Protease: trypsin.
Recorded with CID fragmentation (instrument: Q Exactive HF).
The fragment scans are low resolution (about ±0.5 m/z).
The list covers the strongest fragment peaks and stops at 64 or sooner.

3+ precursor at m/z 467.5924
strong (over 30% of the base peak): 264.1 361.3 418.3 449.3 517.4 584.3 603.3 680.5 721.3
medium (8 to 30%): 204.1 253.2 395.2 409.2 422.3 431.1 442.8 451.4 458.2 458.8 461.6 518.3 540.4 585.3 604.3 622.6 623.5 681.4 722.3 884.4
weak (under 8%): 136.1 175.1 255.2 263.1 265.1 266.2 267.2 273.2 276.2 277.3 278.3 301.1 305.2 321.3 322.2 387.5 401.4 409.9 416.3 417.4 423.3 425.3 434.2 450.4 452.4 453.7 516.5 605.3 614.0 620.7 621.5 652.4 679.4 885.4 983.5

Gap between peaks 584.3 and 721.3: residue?
The gap equals 137.0 and corresponds to histidine (H), which has a residue mass of 137.1.

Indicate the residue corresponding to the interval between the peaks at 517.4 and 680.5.
The residue mass of tyrosine (Y) is 163.1, which matches the gap of 163.1.

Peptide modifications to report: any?
Yes, the following: a TMTpro tag on the N-terminus.

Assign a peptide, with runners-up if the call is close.
[+304.2071]-LVYHDFFR
P(correct): 99%
Other candidates: none found

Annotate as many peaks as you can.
[(136.1, "immonium Y"), (175.1, "y(1)"), (305.2, "y(2)-NH3"), (361.3, "y(5)++"), (409.2, "b(4)++"), (418.3, "b(1)"), (442.8, "y(6)++"), (458.2, "b(5)-H2O++ or b(5)-NH3++"), (461.6, "parent-H2O+++"), (517.4, "b(2)"), (518.3, "b(2) M+1"), (540.4, "b(6)++"), (584.3, "y(4)"), (585.3, "y(4) M+1"), (614.0, "b(7)++"), (652.4, "a(3)"), (680.5, "b(3)"), (681.4, "b(3) M+1"), (721.3, "y(5)"), (722.3, "y(5) M+1"), (884.4, "y(6)"), (885.4, "y(6) M+1"), (983.5, "y(7)")]

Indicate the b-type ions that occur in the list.
b1, b2, b3, b4, b6 and b7.

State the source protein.
Elongator complex protein 5 (ELP5, Q8TE02), residues 64 to 71.

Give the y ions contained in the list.
y1, y4, y5, y6 and y7.